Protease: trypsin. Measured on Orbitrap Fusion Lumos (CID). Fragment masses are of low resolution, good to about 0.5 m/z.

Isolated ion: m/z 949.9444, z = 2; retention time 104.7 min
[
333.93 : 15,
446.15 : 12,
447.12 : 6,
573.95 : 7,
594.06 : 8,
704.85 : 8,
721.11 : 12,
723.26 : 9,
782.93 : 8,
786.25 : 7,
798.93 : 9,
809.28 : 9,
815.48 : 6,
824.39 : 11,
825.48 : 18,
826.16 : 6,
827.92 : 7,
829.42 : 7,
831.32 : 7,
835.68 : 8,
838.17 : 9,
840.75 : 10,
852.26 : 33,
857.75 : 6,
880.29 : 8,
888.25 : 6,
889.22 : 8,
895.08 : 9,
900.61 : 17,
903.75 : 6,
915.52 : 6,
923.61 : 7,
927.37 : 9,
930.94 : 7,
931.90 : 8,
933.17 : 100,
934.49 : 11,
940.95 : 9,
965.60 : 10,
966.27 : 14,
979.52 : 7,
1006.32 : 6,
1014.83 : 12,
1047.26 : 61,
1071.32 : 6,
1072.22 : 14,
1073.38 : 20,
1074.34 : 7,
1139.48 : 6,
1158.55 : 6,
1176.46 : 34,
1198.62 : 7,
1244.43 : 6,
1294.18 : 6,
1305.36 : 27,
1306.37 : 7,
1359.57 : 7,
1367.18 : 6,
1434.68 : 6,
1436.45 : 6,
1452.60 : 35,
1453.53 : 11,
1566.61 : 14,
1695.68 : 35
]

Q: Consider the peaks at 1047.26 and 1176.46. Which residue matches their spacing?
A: The spacing comes out at 129.20. That corresponds to glutamate (E), residue mass 129.04.

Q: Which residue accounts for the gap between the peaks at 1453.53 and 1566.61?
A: Delta = 113.08; match: leucine or isoleucine (L/I) (residue mass 113.08).

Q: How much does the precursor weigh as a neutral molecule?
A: Result 1897.874 Da; calc: (m/z − 1.00728) × 2.

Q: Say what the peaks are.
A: 446.15 [y4], 721.11 [y6], 933.17 [y8], 1047.26 [y9], 1176.46 [y10], 1305.36 [y11], 1452.60 [y12], 840.75 [y14 2+], 333.93 [b3], 447.12 [b4], 594.06 [b5], 723.26 [b6], 852.26 [b7], 966.27 [b8], 1453.53 [b12], 1566.61 [b13], 1695.68 [b14], 1158.55 [y10-H2O], 1434.68 [y12-H2O], 1436.45 [b12-NH3], 824.39 [a7], 940.95 [precursor-H2O 2+], 1306.37 [y11 isotope]

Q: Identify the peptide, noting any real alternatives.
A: AFDIFEENPDFQLEGK - 99%

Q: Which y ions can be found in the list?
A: y4, y6, y8, y9, y10, y11, y12 and y14.